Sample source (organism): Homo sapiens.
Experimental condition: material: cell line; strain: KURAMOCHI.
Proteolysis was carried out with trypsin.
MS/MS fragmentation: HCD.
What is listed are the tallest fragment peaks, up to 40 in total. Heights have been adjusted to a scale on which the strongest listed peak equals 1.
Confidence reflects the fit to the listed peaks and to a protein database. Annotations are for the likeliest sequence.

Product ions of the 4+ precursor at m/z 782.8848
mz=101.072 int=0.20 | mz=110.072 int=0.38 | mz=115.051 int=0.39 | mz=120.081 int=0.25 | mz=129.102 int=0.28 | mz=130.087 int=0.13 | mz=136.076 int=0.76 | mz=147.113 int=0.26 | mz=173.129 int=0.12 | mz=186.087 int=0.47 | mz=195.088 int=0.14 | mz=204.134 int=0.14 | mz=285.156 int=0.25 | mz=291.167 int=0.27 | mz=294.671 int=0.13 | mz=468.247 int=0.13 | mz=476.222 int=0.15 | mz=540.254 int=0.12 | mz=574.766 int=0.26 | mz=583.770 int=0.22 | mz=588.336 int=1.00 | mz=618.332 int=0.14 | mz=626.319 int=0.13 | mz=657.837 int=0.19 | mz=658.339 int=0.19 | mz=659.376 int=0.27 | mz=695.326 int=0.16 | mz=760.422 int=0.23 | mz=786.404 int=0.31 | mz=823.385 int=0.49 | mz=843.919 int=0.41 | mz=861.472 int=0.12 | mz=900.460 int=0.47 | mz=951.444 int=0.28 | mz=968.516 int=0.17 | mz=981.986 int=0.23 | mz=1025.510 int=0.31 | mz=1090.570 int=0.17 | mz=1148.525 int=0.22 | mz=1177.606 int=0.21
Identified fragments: 147.113 is y1 +K | 204.134 is y2 +G | 291.167 is y3 +S | 588.336 is y6 +PSL | 294.671 is y6^2 | 659.376 is y7 +A | 760.422 is y8 +T | 861.472 is y9 +T | 1090.570 is y12 +GAT | 1177.606 is y13 +S | 657.837 is y14^2 +H | 786.404 is y17^2 +SGI | 843.919 is y18^2 +D | 900.460 is y19^2 +L | 981.986 is y20^2 +Y | 1025.510 is y21^2 +S | 115.051 is b1 +(carb)-A | 186.087 is b2 +A | 285.156 is b3 +V | 695.326 is b6 +SHW | 823.385 is b7 +Q | 951.444 is b8 +Q | 476.222 is b8^2 | 540.254 is b9^2 +Q | 583.770 is b10^2 +S | 129.102 is y1-18 | 130.087 is y1-17 | 1148.525 is b10-18 | 574.766 is b10-18^2 | 101.072 is immonium Q | 110.072 is immonium H | 136.076 is immonium Y | 658.339 is y14^2+i
Assignment: (carb)-AAVSHWQQQSYLDSGIHSGATTTAPSLSGK
Reliability: very strong
Molecular formula: C134H206N40O47; Share of listed intensity explained: 90%; Bonds covered: 21 of 29; Source protein: Catenin beta-1 (CTNNB1, P35222); Location: 20-49; Precursor neutral mass: 3127.510 Da